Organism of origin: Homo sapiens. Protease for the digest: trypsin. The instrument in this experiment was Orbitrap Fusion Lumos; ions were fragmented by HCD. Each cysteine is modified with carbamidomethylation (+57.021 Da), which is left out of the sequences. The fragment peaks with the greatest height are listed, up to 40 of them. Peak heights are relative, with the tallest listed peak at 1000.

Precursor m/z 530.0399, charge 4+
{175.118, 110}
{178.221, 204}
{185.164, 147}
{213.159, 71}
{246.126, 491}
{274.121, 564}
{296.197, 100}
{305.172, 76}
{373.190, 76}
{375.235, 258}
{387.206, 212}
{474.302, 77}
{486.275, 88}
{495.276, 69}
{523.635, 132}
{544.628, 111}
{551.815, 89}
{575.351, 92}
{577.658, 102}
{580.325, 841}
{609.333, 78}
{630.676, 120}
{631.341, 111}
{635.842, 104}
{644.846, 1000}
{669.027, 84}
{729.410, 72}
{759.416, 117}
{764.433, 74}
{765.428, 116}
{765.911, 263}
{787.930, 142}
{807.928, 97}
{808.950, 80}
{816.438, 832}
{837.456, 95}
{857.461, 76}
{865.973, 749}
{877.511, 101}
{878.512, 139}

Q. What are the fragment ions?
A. 175.118 y1, 375.235 y3, 474.302 y4, 575.351 y5, 495.276 y8++, 551.815 y9++, 580.325 y10++, 644.846 y11++, 765.911 y12++, 816.438 y13++, 544.628 y13+++, 865.973 y14++, 274.121 b2, 387.206 b3, 486.275 b4, 635.842 y11-H2O++, 807.928 y13-NH3++, 857.461 y14-NH3++, 246.126 a2, 185.164 int IV-CO, 213.159 int IV, 373.190 int CIV

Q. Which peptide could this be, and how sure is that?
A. ICIVTK(+114.04)EGIREETVSLR (0.99)

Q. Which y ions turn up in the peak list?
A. y1, y3, y4, y5, y8, y9, y10, y11, y12, y13 and y14.